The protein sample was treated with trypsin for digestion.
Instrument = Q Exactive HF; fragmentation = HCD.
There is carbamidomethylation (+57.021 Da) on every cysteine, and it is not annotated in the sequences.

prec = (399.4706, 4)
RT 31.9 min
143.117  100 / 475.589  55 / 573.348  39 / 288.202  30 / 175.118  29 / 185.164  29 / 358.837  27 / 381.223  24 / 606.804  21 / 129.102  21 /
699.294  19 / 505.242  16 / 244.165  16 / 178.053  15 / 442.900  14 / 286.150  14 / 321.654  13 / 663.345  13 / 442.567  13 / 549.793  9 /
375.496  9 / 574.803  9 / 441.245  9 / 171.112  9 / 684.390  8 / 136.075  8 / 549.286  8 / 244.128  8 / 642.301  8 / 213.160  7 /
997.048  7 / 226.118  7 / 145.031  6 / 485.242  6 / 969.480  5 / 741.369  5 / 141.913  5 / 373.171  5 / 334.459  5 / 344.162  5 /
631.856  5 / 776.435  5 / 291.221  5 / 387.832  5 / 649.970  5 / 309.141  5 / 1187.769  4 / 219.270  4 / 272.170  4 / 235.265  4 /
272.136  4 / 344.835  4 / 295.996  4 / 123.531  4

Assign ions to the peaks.
a2 at 143.117; y13 3+ at 475.589; y11 2+ at 606.804; y1-H2O at 129.102; y5 at 505.242; y2 at 244.165; y12 3+ isotope at 442.900; y6 2+ at 321.654; y12 2+ at 663.345; y12 3+ at 442.567; y11-CH4SO 2+ at 574.803; y5-CH4SO at 441.245; b2 at 171.112; y10 2+ at 549.286; y6 at 642.301; y9 2+ at 485.242; y9 at 969.480; y7 at 741.369; int(DKE) at 373.171; y8-CH4SO at 776.435

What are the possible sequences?
GIVLDKEVVHGGM(ox)PK (secure)